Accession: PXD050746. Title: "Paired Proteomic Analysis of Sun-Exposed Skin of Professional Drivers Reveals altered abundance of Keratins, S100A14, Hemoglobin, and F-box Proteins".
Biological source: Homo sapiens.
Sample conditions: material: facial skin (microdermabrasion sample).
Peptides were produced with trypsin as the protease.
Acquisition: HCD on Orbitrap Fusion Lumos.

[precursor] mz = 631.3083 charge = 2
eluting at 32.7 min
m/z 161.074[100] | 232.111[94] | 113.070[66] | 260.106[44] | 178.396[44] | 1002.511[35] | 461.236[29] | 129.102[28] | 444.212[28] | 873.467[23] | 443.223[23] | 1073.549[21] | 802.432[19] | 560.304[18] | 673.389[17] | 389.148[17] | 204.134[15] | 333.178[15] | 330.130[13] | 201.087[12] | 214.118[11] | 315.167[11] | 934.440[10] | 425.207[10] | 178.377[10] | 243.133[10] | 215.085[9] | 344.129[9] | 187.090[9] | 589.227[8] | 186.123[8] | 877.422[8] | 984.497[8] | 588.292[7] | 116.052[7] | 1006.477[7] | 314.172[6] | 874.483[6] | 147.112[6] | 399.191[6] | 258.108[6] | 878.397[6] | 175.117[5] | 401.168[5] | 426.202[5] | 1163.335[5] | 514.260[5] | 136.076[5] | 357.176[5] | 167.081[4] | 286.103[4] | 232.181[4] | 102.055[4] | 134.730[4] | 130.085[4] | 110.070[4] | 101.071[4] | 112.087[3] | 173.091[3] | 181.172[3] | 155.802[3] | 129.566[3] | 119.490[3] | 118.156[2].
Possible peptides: {"[+57.0215]-MAEAELVQEGK": "80%", "M[+57.0215]AEAELVQEGK": "10%"}
The peaks do not settle the modification site.
Protein: Caspase-14 (CASP14, P31944) | Protein's organism: Homo sapiens
What each peak is (best match):
ion	m/z
a1	161.074
a2	232.111
b2	260.106
y9	1002.511
y4	461.236
y1-H2O	129.102
y4-NH3	444.212
y8	873.467
y4-H2O	443.223
y10	1073.549
y7	802.432
y5	560.304
y6	673.389
b3	389.148
y2	204.134
y3	333.178
internal EAE	330.130
internal AE	201.087
y3-H2O	315.167
internal EL	243.133
b5	589.227
y2-H2O	186.123
y9-H2O	984.497
internal AEL	314.172
y1	147.112
internal QE	258.108
internal AEAE	401.168
internal VQE	357.176
E immonium	102.055
y1-NH3	130.085
Q immonium	101.071
internal AE-CO	173.091